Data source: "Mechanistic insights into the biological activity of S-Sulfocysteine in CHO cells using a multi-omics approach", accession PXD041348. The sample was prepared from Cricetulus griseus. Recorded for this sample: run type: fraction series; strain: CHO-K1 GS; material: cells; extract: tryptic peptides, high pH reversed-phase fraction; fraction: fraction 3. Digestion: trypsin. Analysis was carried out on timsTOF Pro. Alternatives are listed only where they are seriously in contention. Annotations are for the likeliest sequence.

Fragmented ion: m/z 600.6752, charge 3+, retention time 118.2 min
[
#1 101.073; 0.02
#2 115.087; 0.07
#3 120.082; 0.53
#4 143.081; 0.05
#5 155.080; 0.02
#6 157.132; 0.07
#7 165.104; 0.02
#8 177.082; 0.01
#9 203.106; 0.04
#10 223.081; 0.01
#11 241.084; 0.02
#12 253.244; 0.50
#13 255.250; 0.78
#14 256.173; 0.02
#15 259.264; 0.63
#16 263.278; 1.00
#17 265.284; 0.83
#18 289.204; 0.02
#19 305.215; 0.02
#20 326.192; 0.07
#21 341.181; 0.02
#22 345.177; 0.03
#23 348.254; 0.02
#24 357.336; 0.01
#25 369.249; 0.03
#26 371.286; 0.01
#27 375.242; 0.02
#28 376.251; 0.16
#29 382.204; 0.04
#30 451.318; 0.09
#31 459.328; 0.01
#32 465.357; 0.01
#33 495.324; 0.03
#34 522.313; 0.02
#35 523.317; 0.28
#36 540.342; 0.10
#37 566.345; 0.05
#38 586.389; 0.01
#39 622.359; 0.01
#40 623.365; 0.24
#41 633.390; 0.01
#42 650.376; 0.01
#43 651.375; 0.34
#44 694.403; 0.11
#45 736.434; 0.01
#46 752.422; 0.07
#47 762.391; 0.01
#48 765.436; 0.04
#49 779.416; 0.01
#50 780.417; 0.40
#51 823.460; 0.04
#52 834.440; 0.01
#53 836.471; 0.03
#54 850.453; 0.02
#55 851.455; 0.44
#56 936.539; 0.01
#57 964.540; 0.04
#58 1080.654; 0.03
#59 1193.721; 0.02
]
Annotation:
- 120.082: Imm-F
- 305.215: tag ion
- 348.254: a1
- 376.251: b1
- 451.318: y1
- 495.324: a2
- 523.317: b2
- 566.345: y2
- 623.365: y3
- 651.375: b3
- 694.403: y4
- 752.422: a4
- 765.436: y5
- 780.417: b4
- 823.460: a5
- 836.471: y6
- 851.455: b5
- 936.539: a6
- 964.540: b6
Likeliest peptide: [+304.2071]-AFQEALAAAGDK[+304.2071]
Estimated confidence: 0.99
Modifications: a TMTpro tag on the N-terminus and a TMTpro tag on K12
Chemical formula: C68[13C]14H132N16[15N]4O24
Theoretical neutral mass: 1799.0074 Da
Bond coverage: 11 of 11
Specificity: one end was not made by the enzyme
Residues the ladder does not order: none